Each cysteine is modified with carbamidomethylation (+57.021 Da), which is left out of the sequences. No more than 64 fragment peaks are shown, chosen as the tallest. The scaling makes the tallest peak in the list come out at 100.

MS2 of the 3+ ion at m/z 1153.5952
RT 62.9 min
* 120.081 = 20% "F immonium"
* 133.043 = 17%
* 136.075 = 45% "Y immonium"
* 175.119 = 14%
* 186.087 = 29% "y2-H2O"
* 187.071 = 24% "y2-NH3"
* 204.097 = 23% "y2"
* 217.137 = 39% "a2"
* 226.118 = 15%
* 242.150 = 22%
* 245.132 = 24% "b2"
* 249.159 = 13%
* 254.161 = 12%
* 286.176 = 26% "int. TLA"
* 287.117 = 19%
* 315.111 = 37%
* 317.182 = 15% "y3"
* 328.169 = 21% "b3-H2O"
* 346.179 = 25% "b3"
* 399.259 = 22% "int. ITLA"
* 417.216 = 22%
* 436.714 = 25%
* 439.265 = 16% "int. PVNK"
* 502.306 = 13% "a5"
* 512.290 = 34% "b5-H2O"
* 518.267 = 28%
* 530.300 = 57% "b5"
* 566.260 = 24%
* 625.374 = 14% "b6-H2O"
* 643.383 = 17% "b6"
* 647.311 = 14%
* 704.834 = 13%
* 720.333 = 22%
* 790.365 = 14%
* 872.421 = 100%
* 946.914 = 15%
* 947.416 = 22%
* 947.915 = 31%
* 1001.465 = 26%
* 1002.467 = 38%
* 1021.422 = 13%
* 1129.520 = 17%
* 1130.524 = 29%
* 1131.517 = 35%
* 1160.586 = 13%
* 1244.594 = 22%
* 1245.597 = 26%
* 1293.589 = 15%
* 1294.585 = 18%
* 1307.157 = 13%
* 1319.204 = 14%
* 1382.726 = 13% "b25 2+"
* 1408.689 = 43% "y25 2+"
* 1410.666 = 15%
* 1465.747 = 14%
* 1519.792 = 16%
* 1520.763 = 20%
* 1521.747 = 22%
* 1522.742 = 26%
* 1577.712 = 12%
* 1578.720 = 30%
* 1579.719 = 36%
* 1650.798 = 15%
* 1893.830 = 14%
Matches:
1. MITLAIPVNKPGRFESFFLSSTQAQQSYLQG, good, 90%
Modified residues: none; Elemental formula: C157H244N40O46S; Calculated mass: 3457.7704 Da; Error: -1.9 ppm; Explained intensity: 35%; Precursor neutral mass: 3457.764 Da; Termini: one end was not made by the enzyme; Residues whose order the peaks leave open: M1-I2, L4-A5, P7-Q25, Q26-Y28, Q30-G31

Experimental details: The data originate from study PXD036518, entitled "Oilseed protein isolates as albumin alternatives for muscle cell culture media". For digestion, trypsin was used. Data were collected with HCD fragmentation on Orbitrap Exploris 480.